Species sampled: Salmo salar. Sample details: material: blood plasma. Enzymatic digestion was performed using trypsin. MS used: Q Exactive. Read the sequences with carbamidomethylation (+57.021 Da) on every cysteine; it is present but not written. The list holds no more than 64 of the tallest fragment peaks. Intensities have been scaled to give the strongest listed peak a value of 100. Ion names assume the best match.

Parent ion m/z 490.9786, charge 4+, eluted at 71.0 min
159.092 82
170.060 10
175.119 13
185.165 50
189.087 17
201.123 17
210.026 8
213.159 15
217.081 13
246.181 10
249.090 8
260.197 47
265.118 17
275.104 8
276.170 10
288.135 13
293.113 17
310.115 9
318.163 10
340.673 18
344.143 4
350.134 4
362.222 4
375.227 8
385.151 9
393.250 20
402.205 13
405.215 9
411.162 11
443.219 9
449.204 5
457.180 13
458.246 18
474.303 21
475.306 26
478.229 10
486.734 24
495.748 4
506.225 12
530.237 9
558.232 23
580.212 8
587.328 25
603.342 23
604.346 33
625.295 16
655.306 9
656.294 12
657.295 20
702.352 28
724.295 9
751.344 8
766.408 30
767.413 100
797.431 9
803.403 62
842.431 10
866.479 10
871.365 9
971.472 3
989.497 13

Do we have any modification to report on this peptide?
No.

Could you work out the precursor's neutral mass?
First m/z − 1.00728, then × 4: 1959.885 Da.

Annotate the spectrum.
246.181 [y2 +VK]; 393.250 [y3 +F]; 587.328 [y5 +GH]; 702.352 [y6 +D]; 803.403 [y7 +T]; 402.205 [y7 2+]; 276.170 [b2 +FK]; 405.215 [b3 +E]; 625.295 [b5 +YG]; 871.365 [b7 +MD]; 971.472 [y8-H2O]; 486.734 [y8-NH3 2+]; 310.115 [int DGH]; 350.134 [int EYG]; 411.162 [int TDGH]; 457.180 [int DGHF]; 478.229 [int KEYG]; 159.092 [imm W]

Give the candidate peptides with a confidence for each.
FKEYGMDTWTDGHFVK (secure, 99%)